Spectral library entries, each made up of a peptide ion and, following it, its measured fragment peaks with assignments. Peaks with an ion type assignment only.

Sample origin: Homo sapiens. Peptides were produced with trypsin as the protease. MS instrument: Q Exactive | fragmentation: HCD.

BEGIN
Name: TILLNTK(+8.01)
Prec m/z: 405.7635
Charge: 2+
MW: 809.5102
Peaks
137.117 4.7 [y1-H2O]
155.128 4.1 [y1]
187.145 100.0 [a2]
188.104 2.1 [NT-CO internal]
199.181 24.3 [IL-CO internal]
215.140 13.0 [b2]
216.098 3.7 [NT internal]
227.176 10.9 [IL internal]
238.165 2.3 [y2-H2O]
256.176 8.2 [y2]
329.183 1.8 [LNT internal]
341.219 5.2 [LLN internal]
352.209 3.0 [y3-H2O]
353.191 4.6 [y3-NH3]
370.218 14.9 [y3]
483.303 12.5 [y4]
578.375 2.7 [y5-H2O]
579.364 2.6 [y5-NH3]
596.387 44.0 [y5]
709.467 2.0 [y6]
END
Confidence: confident, 99%

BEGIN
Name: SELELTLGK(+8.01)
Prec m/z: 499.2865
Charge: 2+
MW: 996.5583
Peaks
102.055 7.2 [E immonium]
137.117 13.1 [y1-H2O]
155.127 12.2 [y1]
189.087 100.0 [a2]
194.138 6.4 [y2-H2O]
212.149 28.0 [y2]
217.082 83.3 [b2]
312.158 5.6 [b3-H2O]
325.233 27.6 [y3]
330.165 7.0 [b3]
426.282 20.3 [y4]
457.265 7.4 [LELT internal]
539.365 27.6 [y5]
650.394 9.6 [y6-H2O]
668.406 29.9 [y6]
781.492 55.1 [y7]
END
Confidence: confident, 99%

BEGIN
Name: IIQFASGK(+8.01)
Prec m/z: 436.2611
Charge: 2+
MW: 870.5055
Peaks
101.071 16.5 [Q immonium]
120.081 9.6 [F immonium]
137.117 15.2 [y1-H2O]
155.127 12.0 [y1]
199.181 100.0 [a2]
212.150 17.1 [y2]
227.175 13.7 [b2]
242.151 8.2 [IQ internal]
248.140 6.3 [QF-CO internal]
276.134 4.5 [QF internal]
281.170 3.3 [y3-H2O]
299.180 38.7 [y3]
314.170 8.7 [y6-H2O²⁺]
347.172 6.5 [QFA internal]
355.234 3.4 [b3]
370.218 28.0 [y4]
379.718 2.6 [y7²⁺]
517.288 37.7 [y5]
627.334 23.4 [y6-H2O]
628.319 56.4 [y6-NH3]
645.345 47.0 [y6]
758.431 30.8 [y7]
END
Confidence: confident, 99%

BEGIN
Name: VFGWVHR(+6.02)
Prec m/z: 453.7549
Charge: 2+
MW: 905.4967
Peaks
110.072 12.6 [H immonium]
120.081 95.2 [F immonium]
159.092 13.7 [W immonium]
164.112 2.3 [y1-NH3]
177.103 4.4 [FG-CO internal]
181.139 25.2 [y1]
205.097 3.7 [FG internal]
216.114 2.7 [GW-CO internal]
219.150 47.9 [a2]
237.134 2.4 [VH internal]
244.109 5.6 [GW internal]
247.144 9.8 [b2]
293.664 3.4 [y4-NH3²⁺]
301.172 8.9 [y2-NH3]
304.166 3.8 [b3]
318.198 12.2 [y2]
330.688 7.0 [y5²⁺]
391.178 4.1 [FGW internal]
400.240 2.9 [y3-NH3]
404.223 15.4 [y6²⁺]
417.268 20.9 [y3]
603.346 14.8 [y4]
643.339 6.1 [y5-NH3]
660.368 100.0 [y5]
790.411 2.0 [y6-NH3]
807.436 33.6 [y6]
END
Confidence: confident, 99%